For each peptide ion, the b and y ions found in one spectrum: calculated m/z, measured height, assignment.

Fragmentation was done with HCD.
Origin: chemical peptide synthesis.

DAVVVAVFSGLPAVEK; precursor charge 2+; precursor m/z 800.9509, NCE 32
  147.113; 0.135 y1
  187.071; 0.214 b2
  276.155; 0.126 y2
  286.140; 0.890 b3
  375.224; 0.130 y3
  385.208; 0.610 b4
  484.277; 0.264 b5
  543.314; 1.000 y5
  555.314; 0.340 b6
  654.382; 0.122 b7
  656.398; 0.087 y6
  713.419; 0.302 y7
  800.451; 0.627 y8
  801.451; 0.920 b8
  947.520; 0.536 y9
  1046.588; 0.281 y10
  1117.625; 0.359 y11
  1216.694; 0.185 y12
  1315.762; 0.067 y13

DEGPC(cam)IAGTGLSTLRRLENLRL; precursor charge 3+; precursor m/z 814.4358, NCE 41
  132.102; 0.214 y1
  245.077; 0.875 b2
  288.203; 0.091 y2
  302.098; 0.337 b3
  401.287; 0.107 y3
  457.283; 0.124 y7^2
  515.330; 0.319 y4
  559.182; 0.133 b5
  644.373; 0.191 y5
  757.457; 0.122 y6
  821.492; 0.210 y14^2
  850.002; 0.523 y15^2
  885.521; 1.000 y16^2
  942.063; 0.201 y17^2
  1022.078; 0.149 y18^2
  1099.115; 0.125 y20^2

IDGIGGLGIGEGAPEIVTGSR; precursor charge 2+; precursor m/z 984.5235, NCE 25
  175.119; 0.145 y1
  286.140; 0.158 b3
  319.172; 0.100 y3
  399.224; 0.071 b4
  420.220; 0.297 y4
  456.245; 0.075 b5
  513.267; 0.246 b6
  519.289; 0.153 y5
  626.351; 0.179 b7
  683.372; 0.204 b8
  785.415; 0.145 y17^2
  796.456; 0.280 b9
  858.468; 0.688 y8
  929.505; 0.157 y9
  982.520; 0.090 b11
  986.527; 0.456 y10
  1110.579; 0.181 b13
  1115.569; 0.160 y11
  1172.591; 1.000 y12
  1285.675; 0.140 y13
  1342.696; 0.728 y14
  1569.823; 0.247 y17

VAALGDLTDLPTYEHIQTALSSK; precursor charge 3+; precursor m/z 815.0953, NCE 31
  147.113; 0.171 y1
  171.113; 0.595 b2
  234.145; 0.082 y2
  242.150; 1.000 b3
  321.177; 0.165 y3
  355.234; 0.092 b4
  505.298; 0.052 y5
  527.282; 0.048 b6
  606.346; 0.071 y6
  640.366; 0.045 b7
  689.354; 0.053 y12^2
  734.404; 0.142 y7
  737.880; 0.664 y13^2
  794.422; 0.233 y14^2
  847.488; 0.112 y8
  851.936; 0.163 y15^2
  856.441; 0.074 b9
  902.460; 0.353 y16^2
  959.002; 0.157 y17^2
  984.547; 0.139 y9
  1016.515; 0.125 y18^2
  1045.026; 0.327 y19^2
  1101.568; 0.099 y20^2
  1113.590; 0.074 y10
  1276.653; 0.062 y11
  1377.701; 0.085 y12
  1474.754; 0.411 y13

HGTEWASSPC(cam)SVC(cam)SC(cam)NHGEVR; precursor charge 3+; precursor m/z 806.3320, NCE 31
  175.119; 0.414 y1
  195.088; 0.619 b2
  274.187; 0.481 y2
  425.178; 0.152 b4
  460.251; 0.209 y4
  682.294; 0.278 b6
  711.353; 0.177 y6
  769.326; 0.220 b7
  781.319; 1.000 y13^2
  824.835; 0.167 y14^2
  856.358; 0.415 b8
  868.351; 0.211 y15^2
  871.384; 0.197 y7
  958.416; 0.512 y8
  996.909; 0.162 y17^2
  1118.447; 0.817 y9
  1140.465; 0.240 y20^2
  1200.474; 0.234 b11
  1217.515; 0.183 y10
  1304.547; 0.221 y11
  1561.630; 0.308 y13

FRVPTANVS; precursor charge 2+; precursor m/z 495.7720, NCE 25
  106.050; 0.041 y1
  205.118; 0.094 y2
  301.176; 0.004 b5^2
  304.177; 0.028 b2
  319.161; 0.011 y3
  336.695; 0.019 b6^2
  390.198; 0.004 y4
  393.716; 0.407 b7^2
  403.245; 0.052 b3
  443.251; 0.360 b8^2
  500.298; 0.007 b4
  588.299; 0.021 y6
  601.346; 0.078 b5
  672.383; 0.137 b6
  687.367; 0.012 y7
  786.426; 1.000 b7
  885.494; 0.067 b8

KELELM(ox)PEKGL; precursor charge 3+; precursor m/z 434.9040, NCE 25
  132.102; 0.032 y1
  189.123; 0.007 y2
  250.639; 0.007 b4^2
  258.145; 0.024 b2
  272.160; 0.143 y5^2
  307.181; 0.020 b5^2
  317.218; 0.144 y3
  345.678; 0.051 y6^2
  371.229; 0.038 b3
  380.699; 0.091 b6^2
  402.220; 0.018 y7^2
  446.261; 0.033 y4
  500.271; 0.193 b4
  543.314; 1.000 y5
  613.356; 0.820 b5
  690.349; 0.022 y6
  760.391; 0.024 b6

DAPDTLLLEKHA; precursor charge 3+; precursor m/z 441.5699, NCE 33
  187.071; 0.369 b2
  227.114; 1.000 y2
  299.171; 0.164 y5^2
  355.209; 0.277 y3
  412.255; 0.078 y7^2
  462.779; 0.117 y8^2
  484.251; 0.360 y4
  520.293; 0.325 y9^2
  568.819; 0.364 y10^2
  597.336; 0.471 y5
  710.420; 0.322 y6
  823.504; 0.094 y7
  924.551; 0.086 y8
  1039.578; 0.097 y9

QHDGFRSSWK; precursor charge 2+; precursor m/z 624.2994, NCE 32
  147.113; 0.462 y1
  266.125; 0.154 b2
  333.192; 0.156 y2
  381.152; 0.063 b3
  420.224; 0.035 y3
  434.227; 0.097 y7^2
  458.207; 0.055 b8^2
  491.741; 0.034 y8^2
  507.256; 0.107 y4
  551.247; 0.585 b9^2
  560.270; 0.452 y9^2
  663.357; 0.105 y5
  810.426; 0.083 y6
  867.447; 0.670 y7
  915.407; 0.045 b8
  982.474; 1.000 y8
  1101.486; 0.055 b9
  1119.533; 0.044 y9

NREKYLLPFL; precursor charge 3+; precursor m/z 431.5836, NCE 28
  132.102; 0.953 y1
  279.170; 0.118 y2
  376.223; 0.050 y3
  400.194; 0.059 b3
  402.722; 0.218 b6^2
  459.264; 1.000 b7^2
  507.790; 0.352 b8^2
  528.289; 0.064 b4
  581.324; 0.337 b9^2
  691.352; 0.040 b5
  804.436; 0.096 b6
  917.520; 0.101 b7

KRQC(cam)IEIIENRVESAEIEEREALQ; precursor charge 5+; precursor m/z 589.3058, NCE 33
  147.076; 1.000 y1
  260.160; 0.094 y2
  285.203; 0.014 b2
  287.150; 0.021 b4^2
  331.198; 0.008 y3
  343.692; 0.099 b5^2
  408.213; 0.279 b6^2
  413.262; 0.008 b3
  464.755; 0.259 b7^2
  480.930; 0.019 b11^3
  494.259; 0.007 y8^2
  513.952; 0.017 b12^3
  521.297; 0.074 b8^2
  556.966; 0.069 b13^3
  573.293; 0.011 b4
  585.819; 0.023 b9^2
  585.977; 0.126 b14^3
  609.656; 0.071 b15^3
  616.341; 0.028 y5
  642.840; 0.010 b10^2
  652.670; 0.122 b16^3
  672.340; 0.181 y17^3
  686.377; 0.029 b5
  720.891; 0.008 b11^2
  745.384; 0.080 y6
  770.425; 0.017 b12^2
  815.419; 0.084 b6
  828.427; 0.018 b20^3
  834.946; 0.060 b13^2
  871.441; 0.211 b21^3
  874.427; 0.074 y7
  886.773; 0.096 y22^3
  895.120; 0.485 b22^3
  913.981; 0.130 b15^2
  928.503; 0.044 b7
  978.502; 0.192 b16^2
  987.511; 0.013 y8
  1035.044; 0.010 b17^2
  1099.565; 0.012 b18^2
  1170.630; 0.007 b9

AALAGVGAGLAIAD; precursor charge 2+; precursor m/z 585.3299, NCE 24
  134.045; 0.229 y1
  143.081; 0.052 b2
  205.082; 1.000 y2
  256.166; 0.229 b3
  318.166; 0.108 y3
  327.203; 0.162 b4
  384.224; 0.109 b5
  389.203; 0.052 y4
  483.293; 0.542 b6
  540.314; 0.065 b7
  559.309; 0.071 y6
  611.351; 0.110 b8
  668.373; 0.055 b9
  687.367; 0.203 y8
  781.457; 0.242 b10
  786.436; 0.042 y9
  843.457; 0.065 y10
  852.494; 0.688 b11
  914.494; 0.033 y11
  965.578; 0.331 b12